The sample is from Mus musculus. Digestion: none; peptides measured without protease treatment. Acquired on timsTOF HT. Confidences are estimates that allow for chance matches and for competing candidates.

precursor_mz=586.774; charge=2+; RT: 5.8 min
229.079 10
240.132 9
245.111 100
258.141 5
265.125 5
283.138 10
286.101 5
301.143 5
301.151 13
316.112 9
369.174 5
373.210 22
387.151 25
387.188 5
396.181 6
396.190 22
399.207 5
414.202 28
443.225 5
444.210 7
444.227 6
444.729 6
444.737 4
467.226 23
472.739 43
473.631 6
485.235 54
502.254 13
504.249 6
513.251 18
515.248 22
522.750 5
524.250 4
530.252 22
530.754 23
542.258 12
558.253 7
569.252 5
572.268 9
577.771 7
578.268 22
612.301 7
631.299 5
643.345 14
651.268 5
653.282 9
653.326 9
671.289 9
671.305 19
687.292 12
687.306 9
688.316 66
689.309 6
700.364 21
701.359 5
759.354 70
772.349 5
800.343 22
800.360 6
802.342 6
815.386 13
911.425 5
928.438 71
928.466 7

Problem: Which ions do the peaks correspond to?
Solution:
245.11 → y2 +PE
373.21 → y3 +K
502.25 → y4 +E
631.30 → y5 +E
688.32 → y6 +G
759.35 → y7 +A
444.23 → y8 2+ +K
472.74 → y9 2+ +G
530.25 → y10 2+ +D
229.08 → b2 +[Acetyl]-AD
286.10 → b3 +G
414.20 → b4 +K
485.24 → b5 +A
542.26 → b6 +G
671.31 → b7 +E
800.34 → b8 +E
928.44 → b9 +K
513.25 → b10 2+ +P
671.29 → y6-NH3
396.19 → b4-H2O
467.23 → b5-H2O
524.25 → b6-H2O
653.28 → b7-H2O
504.25 → b10-H2O 2+
772.35 → a8
577.77 → p-H2O 2+
578.27 → p-NH3 2+
301.15 → int. DGK
316.11 → int. GEE
387.15 → int. AGEE
387.19 → int. EEK
444.21 → int. GEEK
444.73 → y8 2+ 13C
530.75 → y10 2+ 13C

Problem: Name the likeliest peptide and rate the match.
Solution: [Acetyl]-ADGKAGEEKPE (prob. 0.99)

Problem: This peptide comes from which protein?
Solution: PEST proteolytic signal-containing nuclear protein (Pcnp, Q6P8I4), residues 2 to 12.